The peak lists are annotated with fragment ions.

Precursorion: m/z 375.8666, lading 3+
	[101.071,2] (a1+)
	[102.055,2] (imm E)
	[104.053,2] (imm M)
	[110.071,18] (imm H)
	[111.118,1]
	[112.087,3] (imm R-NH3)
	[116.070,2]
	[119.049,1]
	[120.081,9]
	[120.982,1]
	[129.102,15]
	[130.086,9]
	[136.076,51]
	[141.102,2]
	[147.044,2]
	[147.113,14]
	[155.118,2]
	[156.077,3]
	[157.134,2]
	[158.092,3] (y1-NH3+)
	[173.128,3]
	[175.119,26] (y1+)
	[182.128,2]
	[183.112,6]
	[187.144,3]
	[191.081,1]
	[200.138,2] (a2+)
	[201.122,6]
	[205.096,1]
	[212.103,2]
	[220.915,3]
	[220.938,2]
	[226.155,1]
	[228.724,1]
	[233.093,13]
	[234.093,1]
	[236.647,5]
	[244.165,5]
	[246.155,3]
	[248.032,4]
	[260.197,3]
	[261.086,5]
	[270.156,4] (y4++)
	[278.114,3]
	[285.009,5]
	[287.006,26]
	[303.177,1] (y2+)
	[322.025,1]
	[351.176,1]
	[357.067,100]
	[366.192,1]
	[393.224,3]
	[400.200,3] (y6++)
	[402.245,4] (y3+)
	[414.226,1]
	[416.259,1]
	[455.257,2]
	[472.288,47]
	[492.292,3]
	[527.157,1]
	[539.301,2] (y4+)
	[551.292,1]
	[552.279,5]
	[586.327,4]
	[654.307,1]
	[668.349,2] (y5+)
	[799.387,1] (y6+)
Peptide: QVVMEHVQR (prob. 90%)
Elemental formula: C47H80N16O14S | Monoisotopic mass: 1124.5761 Da | Matched intensity: 16% | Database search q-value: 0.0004 | Measured neutral mass: 1124.578 Da | Stretches of unproven order: Q1-V3

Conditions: Digest: trypsin. The mass spectrometer was Orbitrap Fusion. Where isotope peaks gave a fragment's charge, it was converted to its singly charged m/z.